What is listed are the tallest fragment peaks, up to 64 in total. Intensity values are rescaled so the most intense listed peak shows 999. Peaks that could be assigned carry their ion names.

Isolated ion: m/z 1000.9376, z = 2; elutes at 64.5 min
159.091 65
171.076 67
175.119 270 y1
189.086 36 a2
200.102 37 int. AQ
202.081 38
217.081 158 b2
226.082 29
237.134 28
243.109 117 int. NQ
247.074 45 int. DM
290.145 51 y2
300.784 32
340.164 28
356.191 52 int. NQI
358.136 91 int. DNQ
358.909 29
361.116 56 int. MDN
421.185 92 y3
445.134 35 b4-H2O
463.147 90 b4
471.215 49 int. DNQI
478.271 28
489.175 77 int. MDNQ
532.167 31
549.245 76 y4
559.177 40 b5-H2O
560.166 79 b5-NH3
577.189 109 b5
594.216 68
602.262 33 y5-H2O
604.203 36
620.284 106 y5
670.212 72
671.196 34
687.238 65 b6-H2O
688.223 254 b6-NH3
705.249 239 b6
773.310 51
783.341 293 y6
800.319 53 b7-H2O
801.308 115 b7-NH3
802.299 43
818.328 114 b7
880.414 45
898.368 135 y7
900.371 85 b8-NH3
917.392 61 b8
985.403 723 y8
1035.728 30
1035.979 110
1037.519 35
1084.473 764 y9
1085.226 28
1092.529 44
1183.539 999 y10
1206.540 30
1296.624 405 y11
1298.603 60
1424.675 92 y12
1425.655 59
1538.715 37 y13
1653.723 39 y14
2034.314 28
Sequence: TDMDNQIVVSDYAQMDR
Est. probability: 99%
Modifications: none
Formula: C81H129N23O32S2
Mass error: -0.4 ppm
Matched intensity: 84%
Protein match: T-complex protein 1 subunit delta (CCT4, P50991)
Species: Homo sapiens
Measured neutral mass: 1999.861 Da
Residues whose order the peaks leave open: T1-D2

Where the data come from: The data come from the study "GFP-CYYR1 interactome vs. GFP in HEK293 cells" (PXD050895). Organism of origin: Homo sapiens. Sample details: strain: HEK293; material: cell lysate; extract: GFP-Trap affinity pull-down. Digested with trypsin. Run on Q Exactive HF-X, fragmented with HCD.